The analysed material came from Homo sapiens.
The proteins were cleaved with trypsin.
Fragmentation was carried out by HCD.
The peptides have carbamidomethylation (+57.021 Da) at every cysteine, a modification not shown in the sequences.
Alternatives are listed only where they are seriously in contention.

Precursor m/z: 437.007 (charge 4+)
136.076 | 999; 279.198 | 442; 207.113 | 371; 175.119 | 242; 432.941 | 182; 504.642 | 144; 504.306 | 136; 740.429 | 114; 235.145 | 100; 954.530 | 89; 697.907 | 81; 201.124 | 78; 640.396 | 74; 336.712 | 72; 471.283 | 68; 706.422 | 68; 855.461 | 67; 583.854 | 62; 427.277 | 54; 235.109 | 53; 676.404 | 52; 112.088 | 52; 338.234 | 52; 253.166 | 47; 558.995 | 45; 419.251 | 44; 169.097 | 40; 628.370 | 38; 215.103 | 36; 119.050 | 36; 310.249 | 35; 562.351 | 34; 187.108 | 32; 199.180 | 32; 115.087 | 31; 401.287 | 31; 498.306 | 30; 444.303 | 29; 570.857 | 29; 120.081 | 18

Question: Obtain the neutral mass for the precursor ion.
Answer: 1743.999 Da, i.e. (m/z − 1.00728) × 4.

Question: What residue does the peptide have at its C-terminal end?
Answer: Arginine, written R.

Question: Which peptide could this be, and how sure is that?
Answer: AYVDLLRLEDILRR
Match confidence: confident

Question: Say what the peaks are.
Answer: Imm-Y at 136.076; y4^2 at 279.198; a2 at 207.113; y1 at 175.119; y10^3 at 432.941; y12^3 isotope at 504.642; y12^3 at 504.306; y11-17^2 at 697.907; y10-17^2 at 640.396; y5^2 at 336.712; y11^3 at 471.283; y11^2 at 706.422; y9-17^2 at 583.854; y3-17 at 427.277; b2 at 235.109; Imm-R-17 at 112.088; y13^4 at 419.251; int. VD at 215.103; int. VD-28 at 187.108; int. DLLR at 498.306; y3 at 444.303